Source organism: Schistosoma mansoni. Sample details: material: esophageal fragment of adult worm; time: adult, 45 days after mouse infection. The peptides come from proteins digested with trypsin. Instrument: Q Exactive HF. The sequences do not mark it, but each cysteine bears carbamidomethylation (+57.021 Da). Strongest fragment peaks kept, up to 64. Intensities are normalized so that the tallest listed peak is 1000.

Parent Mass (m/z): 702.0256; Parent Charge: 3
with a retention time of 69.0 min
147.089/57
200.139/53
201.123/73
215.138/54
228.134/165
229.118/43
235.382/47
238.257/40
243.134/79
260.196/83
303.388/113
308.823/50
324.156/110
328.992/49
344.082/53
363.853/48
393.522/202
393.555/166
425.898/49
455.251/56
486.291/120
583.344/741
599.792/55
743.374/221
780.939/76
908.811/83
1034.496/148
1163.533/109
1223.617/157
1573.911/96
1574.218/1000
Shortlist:
- STELNLAVLEYQCPPELK (90%)
Mods: only the fixed ones
Molecular formula: C93H150N22O31S
Theoretical neutral mass: 2103.0558 Da
Bonds covered: 6 of 17
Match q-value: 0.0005
Protein: 3'(2'),5'-bisphosphate nucleotidase 1 (G4V7H0)
Residues: 83-100
Organism: Schistosoma mansoni
Precursor neutral mass: 2103.055 Da
Residues whose order the peaks leave open: S1-L9, Y11-Q12, P15-E16, L17-K18
Labelled peaks:
147.089/57 (unknown)
200.139/53 (unknown)
201.123/73 (unknown)
215.138/54 (unknown)
228.134/165 (unknown)
229.118/43 (unknown)
235.382/47 (unknown)
238.257/40 (unknown)
243.134/79 (unknown)
260.196/83 (y2)
303.388/113 (unknown)
308.823/50 (unknown)
324.156/110 (internal PPE)
328.992/49 (unknown)
344.082/53 (unknown)
363.853/48 (unknown)
393.522/202 (unknown)
393.555/166 (unknown)
425.898/49 (unknown)
455.251/56 (unknown)
486.291/120 (y4)
583.344/741 (y5)
599.792/55 (unknown)
743.374/221 (y6)
780.939/76 (unknown)
908.811/83 (unknown)
1034.496/148 (y8)
1163.533/109 (y9)
1223.617/157 (unknown)
1573.911/96 (unknown)
1574.218/1000 (unknown)